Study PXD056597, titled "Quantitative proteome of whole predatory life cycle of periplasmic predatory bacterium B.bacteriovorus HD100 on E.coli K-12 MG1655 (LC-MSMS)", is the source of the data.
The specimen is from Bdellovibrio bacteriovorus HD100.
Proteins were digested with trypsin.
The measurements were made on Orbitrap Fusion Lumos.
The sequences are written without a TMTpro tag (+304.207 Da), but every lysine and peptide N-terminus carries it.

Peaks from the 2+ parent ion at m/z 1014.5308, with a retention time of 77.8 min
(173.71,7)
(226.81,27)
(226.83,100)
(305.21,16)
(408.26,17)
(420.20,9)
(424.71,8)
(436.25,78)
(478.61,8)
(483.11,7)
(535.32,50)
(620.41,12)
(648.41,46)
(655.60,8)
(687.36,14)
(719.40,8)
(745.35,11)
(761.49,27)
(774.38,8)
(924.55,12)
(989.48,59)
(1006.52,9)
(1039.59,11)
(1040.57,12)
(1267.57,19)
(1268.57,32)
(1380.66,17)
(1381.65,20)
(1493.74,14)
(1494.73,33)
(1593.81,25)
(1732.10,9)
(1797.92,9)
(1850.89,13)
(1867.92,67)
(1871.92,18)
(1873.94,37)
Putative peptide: MVLIYDTNSPAVNMR (confident)
Monoisotopic mass: 2027.0505 Da
Share of listed intensity explained: 49%
Backbone bonds with an ion: 9 of 14
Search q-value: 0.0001
Measured neutral mass: 2027.047 Da
Order not shown by the fragments: T7-N8, P10-V12, N13-R15
Peak assignments: 436.25 [b1], 989.48 [y9], 535.32 [b2], 648.41 [b3], 761.49 [b4], 1381.65 [y12 isotope], 1267.57 [y11], 408.26 [a1], 1380.66 [y12], 305.21 [cleaved tag], 1493.74 [y13], 687.36 [y6], 620.41 [a3], 924.55 [b5], 1039.59 [b6], 420.20 [y3], 774.38 [y7]